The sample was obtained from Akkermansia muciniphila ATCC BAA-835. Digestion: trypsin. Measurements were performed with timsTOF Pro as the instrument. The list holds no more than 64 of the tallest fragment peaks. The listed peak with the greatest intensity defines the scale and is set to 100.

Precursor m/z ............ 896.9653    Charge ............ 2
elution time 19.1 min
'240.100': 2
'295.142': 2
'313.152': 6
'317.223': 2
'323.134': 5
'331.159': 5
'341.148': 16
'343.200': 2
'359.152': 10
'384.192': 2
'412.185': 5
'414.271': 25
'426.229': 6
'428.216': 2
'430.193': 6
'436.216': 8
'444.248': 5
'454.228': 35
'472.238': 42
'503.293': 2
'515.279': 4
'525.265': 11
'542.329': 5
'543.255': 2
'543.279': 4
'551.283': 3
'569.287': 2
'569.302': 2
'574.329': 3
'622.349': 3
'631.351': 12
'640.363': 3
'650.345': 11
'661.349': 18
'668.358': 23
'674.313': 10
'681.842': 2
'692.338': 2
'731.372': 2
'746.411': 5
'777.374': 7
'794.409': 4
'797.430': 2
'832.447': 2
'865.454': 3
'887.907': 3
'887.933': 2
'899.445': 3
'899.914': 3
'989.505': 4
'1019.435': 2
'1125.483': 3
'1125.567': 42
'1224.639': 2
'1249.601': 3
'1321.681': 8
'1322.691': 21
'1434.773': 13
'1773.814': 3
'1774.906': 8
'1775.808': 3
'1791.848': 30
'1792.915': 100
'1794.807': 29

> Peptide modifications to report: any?
Nope.

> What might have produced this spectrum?
1) EAGTLPVPYAYGASAGIR, 0.99

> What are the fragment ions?
240.100 (b3-H2O) | 331.159 (a4) | 341.148 (b4-H2O) | 343.200 (int(AGTL)) | 359.152 (b4) | 454.228 (b5-H2O) | 472.238 (b5) | 503.293 (y5) | 551.283 (b6-H2O) | 569.287 (b6) | 574.329 (y6) | 631.351 (y7) | 640.363 (a7) | 650.345 (b7-H2O) | 661.349 (y13(2+)) | 668.358 (b7) | 777.374 (y8-NH3) | 794.409 (y8) | 832.447 (y17(2+)) | 865.454 (y9) | 1125.567 (y11) | 1224.639 (y12) | 1321.681 (y13) | 1434.773 (y14) | 1792.915 (parent)
Looks chimeric with: GDASVLMEQDGFQPLGK, charge 2, m/z 896.43; its peaks: 414.271 (y4) | 430.193 (b5) | 542.329 (y5) | 543.279 (b6) | 674.313 (b7) | 989.505 (y9)